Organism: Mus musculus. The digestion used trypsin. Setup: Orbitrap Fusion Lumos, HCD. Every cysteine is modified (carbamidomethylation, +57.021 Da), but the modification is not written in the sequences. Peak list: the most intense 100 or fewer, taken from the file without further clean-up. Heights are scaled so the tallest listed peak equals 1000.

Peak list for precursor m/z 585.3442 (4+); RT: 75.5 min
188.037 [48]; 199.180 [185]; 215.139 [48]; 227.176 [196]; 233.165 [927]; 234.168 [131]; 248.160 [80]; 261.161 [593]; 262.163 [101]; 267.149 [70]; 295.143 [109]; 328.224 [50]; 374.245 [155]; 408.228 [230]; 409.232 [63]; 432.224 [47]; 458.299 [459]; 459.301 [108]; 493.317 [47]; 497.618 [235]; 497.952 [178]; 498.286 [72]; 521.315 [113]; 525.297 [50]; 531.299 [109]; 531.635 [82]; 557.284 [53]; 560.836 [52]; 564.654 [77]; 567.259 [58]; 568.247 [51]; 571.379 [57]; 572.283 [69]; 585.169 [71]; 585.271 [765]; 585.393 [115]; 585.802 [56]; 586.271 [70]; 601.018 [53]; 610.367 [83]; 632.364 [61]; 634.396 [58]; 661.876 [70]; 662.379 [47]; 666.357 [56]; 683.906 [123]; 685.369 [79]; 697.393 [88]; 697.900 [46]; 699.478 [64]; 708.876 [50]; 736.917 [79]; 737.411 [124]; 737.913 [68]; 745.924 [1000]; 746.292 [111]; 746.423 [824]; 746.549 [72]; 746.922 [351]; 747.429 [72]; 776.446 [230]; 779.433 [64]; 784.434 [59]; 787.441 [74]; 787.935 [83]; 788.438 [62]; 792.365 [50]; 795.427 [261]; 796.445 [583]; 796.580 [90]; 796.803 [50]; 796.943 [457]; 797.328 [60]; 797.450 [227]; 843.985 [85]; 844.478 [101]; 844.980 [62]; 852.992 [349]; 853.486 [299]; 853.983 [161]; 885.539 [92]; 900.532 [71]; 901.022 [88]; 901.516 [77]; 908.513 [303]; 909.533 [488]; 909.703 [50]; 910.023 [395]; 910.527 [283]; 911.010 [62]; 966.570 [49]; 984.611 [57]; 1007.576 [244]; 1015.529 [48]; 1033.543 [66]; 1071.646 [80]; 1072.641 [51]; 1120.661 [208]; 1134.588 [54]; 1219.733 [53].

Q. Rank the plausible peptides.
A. LFFILLTPANHSVADKIPLTK
Conf.: 0.99
Other contenders: n/a

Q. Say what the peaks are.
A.
199.180 IL-CO internal
215.139 LT internal
227.176 IL internal
233.165 a2
234.168 a2 M+1
248.160 y2
261.161 b2
262.163 b2 M+1
267.149 FF-CO internal
295.143 FF internal
328.224 LLT internal
374.245 FIL internal
408.228 b3
409.232 b3 M+1
458.299 y4
459.301 y4 M+1
493.317 a4
497.618 y14(3+)
497.952 y14(3+) M+1
498.286 y14(3+) M+2
521.315 b4
531.299 y15(3+)
531.635 y15(3+) M+1
571.379 y5
634.396 b5
661.876 y12(2+)
662.379 y12(2+) M+1
697.393 y13(2+)
697.900 y13(2+) M+1
699.478 y6
736.917 y14-H2O(2+)
737.411 y14-NH3(2+)
737.913 y14-NH3(2+) M+1
745.924 y14(2+)
746.423 y14(2+) M+1
746.922 y14(2+) M+2
747.429 y14(2+) M+3
787.441 y15-H2O(2+)
787.935 y15-NH3(2+)
788.438 y15-NH3(2+) M+1
796.445 y15(2+)
796.943 y15(2+) M+1
797.450 y15(2+) M+2
843.985 y16-H2O(2+)
844.478 y16-NH3(2+)
844.980 y16-NH3(2+) M+1
852.992 y16(2+)
853.486 y16(2+) M+1
853.983 y16(2+) M+2
885.539 y8
900.532 y17-H2O(2+)
901.022 y17-NH3(2+)
901.516 y17-NH3(2+) M+1
909.533 y17(2+)
984.611 y9
1071.646 y10
1072.641 y10 M+1
Likely also present: GM(+15.99)GGAFVLVLYDEIKK, charge 3, m/z 585.98; its peaks: y5 632.364, y6 795.427, y7 908.513, y8 1007.576, y9 1120.661, y10 1219.733